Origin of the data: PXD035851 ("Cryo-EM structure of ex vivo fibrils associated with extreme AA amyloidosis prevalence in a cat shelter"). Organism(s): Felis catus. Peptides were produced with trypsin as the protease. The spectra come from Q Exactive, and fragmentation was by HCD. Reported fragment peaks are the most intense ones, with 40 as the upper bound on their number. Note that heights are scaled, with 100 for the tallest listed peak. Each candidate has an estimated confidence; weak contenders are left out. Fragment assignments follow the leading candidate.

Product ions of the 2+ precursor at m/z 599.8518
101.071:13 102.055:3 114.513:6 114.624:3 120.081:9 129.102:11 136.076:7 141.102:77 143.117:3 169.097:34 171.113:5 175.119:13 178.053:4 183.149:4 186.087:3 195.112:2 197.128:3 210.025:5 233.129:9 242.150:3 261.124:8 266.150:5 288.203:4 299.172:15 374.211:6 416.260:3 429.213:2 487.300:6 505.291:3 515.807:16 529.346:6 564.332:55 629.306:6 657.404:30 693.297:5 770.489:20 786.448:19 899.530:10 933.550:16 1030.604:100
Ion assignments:
y1: 175.119
y2: 288.203
y3: 416.260
y4: 529.346
y5: 657.404
y6: 770.489
y7: 933.550
y8: 1030.604
y8 2+: 515.807
y9 2+: 564.332
b2: 169.097
b3: 266.150
b4: 429.213
a2: 141.102
int. PP: 195.112
int. PY-CO: 233.129
int. LQ: 242.150
int. PY: 261.124
Q immonium: 101.071
Y immonium: 136.076
Best candidate: APPYLQLQLR (prob. 99%)
Modified residues: none
Chemical formula: C56H91N15O14
Theoretical neutral mass: 1197.6870 Da
Mass error: +1.7 ppm
Cleavages seen: 9 of 9
Organism: Felis catus
Measured neutral mass: 1197.689 Da
Stretches of unproven order: none